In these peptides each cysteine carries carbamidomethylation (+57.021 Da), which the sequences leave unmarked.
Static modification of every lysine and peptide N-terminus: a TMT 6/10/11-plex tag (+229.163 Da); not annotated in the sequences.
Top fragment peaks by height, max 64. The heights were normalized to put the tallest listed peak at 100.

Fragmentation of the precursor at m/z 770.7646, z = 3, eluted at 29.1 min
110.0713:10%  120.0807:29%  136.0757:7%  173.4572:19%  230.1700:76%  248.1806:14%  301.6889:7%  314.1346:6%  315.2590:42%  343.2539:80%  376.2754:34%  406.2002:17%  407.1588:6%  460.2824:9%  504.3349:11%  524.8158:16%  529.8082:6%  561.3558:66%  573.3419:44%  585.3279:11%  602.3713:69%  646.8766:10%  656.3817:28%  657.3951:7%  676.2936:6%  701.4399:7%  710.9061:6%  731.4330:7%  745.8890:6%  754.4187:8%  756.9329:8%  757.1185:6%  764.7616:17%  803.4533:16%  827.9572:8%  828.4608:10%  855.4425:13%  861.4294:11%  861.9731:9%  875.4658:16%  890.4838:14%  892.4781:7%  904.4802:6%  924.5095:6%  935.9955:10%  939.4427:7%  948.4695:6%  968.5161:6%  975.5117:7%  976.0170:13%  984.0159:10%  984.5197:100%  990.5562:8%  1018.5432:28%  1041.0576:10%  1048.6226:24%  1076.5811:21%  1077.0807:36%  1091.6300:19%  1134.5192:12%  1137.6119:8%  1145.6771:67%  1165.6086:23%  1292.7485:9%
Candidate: none found

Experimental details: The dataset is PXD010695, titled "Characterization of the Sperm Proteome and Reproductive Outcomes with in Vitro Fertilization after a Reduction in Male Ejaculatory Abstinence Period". Derived from Homo sapiens. Conditions of this sample: material: sperm from semen; clinical group: normal. Protease: trypsin. Mass spectrometer: Orbitrap Fusion. Fragmentation method: HCD.